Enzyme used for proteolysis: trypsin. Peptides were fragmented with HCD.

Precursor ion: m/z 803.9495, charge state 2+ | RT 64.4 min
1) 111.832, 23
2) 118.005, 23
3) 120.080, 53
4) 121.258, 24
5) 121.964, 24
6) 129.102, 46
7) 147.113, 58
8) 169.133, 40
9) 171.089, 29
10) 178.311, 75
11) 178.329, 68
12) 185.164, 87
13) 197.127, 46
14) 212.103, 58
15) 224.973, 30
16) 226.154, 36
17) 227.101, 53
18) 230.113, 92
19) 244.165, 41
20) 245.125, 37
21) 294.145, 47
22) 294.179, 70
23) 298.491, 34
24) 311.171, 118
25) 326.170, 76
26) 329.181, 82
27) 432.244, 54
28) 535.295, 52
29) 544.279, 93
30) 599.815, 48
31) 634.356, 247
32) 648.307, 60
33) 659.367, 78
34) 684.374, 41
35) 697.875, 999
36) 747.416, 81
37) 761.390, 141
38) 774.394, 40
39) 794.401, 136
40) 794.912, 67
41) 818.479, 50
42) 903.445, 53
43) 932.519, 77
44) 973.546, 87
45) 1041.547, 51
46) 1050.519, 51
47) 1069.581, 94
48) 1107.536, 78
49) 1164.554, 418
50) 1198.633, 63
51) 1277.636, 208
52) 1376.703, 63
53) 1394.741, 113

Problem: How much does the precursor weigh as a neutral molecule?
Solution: 1605.884 Da = 2 × (m/z − 1.00728).

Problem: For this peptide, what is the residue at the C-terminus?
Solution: K (lysine).

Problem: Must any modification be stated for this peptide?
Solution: No reportable modification.

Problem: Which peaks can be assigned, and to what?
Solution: y1 +K (147.113), y2 +F (294.179), y6 (634.356), y8 +AI (818.479), y9 +N (932.519), y10 +H (1069.581), y10²⁺ (535.295), y11 +E (1198.633), y11²⁺ (599.815), y13 +PV (1394.741), y13²⁺ (697.875), y14²⁺ +V (747.416), b9 (973.546), y1-H2O (129.102), a2 (185.164), internal VP-CO (169.133), internal VP (197.127), internal PVE (326.170), internal PVEHNA (648.307), imm. F (120.080)

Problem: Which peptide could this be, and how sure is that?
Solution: IVPVEHNAIPATAFK
Match confidence: 0.99